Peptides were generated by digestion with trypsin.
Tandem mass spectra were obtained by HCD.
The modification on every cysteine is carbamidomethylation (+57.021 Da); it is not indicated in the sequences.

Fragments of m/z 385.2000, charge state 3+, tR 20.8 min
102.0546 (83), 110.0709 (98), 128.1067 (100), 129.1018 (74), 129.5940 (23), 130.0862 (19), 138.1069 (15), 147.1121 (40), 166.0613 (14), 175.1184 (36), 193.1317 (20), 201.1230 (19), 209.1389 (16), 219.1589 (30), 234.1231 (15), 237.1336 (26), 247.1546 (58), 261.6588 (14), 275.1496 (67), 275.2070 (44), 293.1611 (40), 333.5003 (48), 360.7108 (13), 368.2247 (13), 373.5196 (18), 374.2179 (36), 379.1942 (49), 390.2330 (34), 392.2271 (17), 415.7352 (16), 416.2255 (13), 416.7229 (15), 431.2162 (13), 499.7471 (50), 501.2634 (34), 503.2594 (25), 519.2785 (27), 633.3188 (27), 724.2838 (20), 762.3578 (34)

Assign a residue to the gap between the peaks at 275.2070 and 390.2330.
For a gap of 115.0260, the match is aspartate (D), with residue mass 115.0269.

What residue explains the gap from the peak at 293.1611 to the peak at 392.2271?
The observed gap, 99.0660, agrees with the residue mass of valine (V), 99.0684.

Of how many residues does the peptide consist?
Residue count: 9.

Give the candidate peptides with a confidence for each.
* [+42.0106]-LHVENEDKK	secure, 99%

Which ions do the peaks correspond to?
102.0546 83 imm E
110.0709 98 imm H
128.1067 100 a1
129.1018 74 y1-H2O
129.5940 23 y2-NH3++
130.0862 19 y1-NH3
138.1069 15 y2++
147.1121 40 y1
166.0613 14 ?
175.1184 36 ?
193.1317 20 ?
201.1230 19 ?
209.1389 16 int. HV-CO
219.1589 30 ?
234.1231 15 ?
237.1336 26 int. HV
247.1546 58 ?
261.6588 14 ?
275.1496 67 b2-H2O
275.2070 44 y2
293.1611 40 b2
333.5003 48 y8+++
360.7108 13 ?
368.2247 13 ?
373.5196 18 ?
374.2179 36 b3-H2O
379.1942 49 p-H2O+++
390.2330 34 y3
392.2271 17 b3
415.7352 16 ?
416.2255 13 ?
416.7229 15 ?
431.2162 13 y7++
499.7471 50 y8++
501.2634 34 y4-H2O
503.2594 25 b4-H2O
519.2785 27 y4
633.3188 27 y5
724.2838 20 ?
762.3578 34 y6